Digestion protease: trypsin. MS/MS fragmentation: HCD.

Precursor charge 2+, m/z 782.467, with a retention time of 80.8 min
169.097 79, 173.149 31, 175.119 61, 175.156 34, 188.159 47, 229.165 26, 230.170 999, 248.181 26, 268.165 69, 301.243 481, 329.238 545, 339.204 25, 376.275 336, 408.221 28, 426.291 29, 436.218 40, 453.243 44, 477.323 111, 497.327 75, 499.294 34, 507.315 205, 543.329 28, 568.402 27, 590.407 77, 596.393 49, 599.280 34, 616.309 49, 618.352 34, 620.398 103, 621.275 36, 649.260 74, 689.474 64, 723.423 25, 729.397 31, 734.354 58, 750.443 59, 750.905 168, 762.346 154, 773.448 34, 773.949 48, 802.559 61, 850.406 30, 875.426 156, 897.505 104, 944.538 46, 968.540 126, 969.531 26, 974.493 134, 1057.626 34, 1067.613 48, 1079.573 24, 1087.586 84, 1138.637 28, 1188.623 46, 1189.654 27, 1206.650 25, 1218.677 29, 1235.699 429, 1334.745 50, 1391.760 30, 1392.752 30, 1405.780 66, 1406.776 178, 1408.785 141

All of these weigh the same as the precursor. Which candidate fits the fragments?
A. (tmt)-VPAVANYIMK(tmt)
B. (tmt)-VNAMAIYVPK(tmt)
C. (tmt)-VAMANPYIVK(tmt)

Best fit: A
Per candidate, the matched b and y ions number 15 for A, 4 for B and 4 for C.

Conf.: almost certain, 99%
Identified fragments:
| m/z | ion |
|---|---|
| 230.170 | tag ion |
| 329.238 | b1 |
| 301.243 | a1 |
| 1235.699 | y9 |
| 376.275 | y1 |
| 507.315 | y2 |
| 968.540 | y6 |
| 897.505 | y5 |
| 620.398 | y3 |
| 169.097 | internal-PA |
| 497.327 | b3 |
| 268.165 | internal-PAV |
| 616.309 | internal-PAVANY |
| 596.393 | b4 |
| 1067.613 | y7 |
| 773.949 | precursor-NH3 2+ |
| 944.538 | b7 |
| 453.243 | internal-PAVAN |
| 618.352 | y9 2+ |
| 1057.626 | b8 |
| 426.291 | b2 |
| 1218.677 | y9-NH3 |
| 1138.637 | y8 |
| 568.402 | a4 |
| 339.204 | internal-PAVA |